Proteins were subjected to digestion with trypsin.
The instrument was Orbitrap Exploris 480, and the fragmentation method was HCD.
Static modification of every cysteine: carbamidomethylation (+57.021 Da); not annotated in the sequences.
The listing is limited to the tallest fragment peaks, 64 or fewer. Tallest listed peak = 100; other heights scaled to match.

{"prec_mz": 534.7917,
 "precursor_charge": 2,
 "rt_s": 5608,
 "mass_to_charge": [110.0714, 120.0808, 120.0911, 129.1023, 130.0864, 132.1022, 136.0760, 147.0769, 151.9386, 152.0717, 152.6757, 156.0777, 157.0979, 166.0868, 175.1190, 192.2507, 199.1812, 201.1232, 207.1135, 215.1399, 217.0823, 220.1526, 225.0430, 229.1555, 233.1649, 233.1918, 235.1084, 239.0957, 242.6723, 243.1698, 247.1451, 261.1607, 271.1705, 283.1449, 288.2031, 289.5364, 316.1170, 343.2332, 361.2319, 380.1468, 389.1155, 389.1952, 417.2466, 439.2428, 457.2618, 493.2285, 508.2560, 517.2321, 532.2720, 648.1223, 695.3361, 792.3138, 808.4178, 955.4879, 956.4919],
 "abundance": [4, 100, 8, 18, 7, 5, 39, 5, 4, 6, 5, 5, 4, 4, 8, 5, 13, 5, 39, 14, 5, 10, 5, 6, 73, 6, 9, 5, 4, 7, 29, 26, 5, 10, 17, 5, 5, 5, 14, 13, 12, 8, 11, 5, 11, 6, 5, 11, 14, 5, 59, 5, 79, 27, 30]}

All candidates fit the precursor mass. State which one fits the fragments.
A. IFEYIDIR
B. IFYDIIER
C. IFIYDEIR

Option C: IFIYDEIR.

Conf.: very strong
Matched peaks: [(120.0808, "imm F"), (136.0760, "imm Y"), (175.1190, "y1+"), (233.1649, "a2+"), (261.1607, "b2+"), (288.2031, "y2+"), (417.2466, "y3+"), (532.2720, "y4+"), (695.3361, "y5+"), (808.4178, "y6+"), (955.4879, "y7+"), (956.4919, "y7+ iso1")]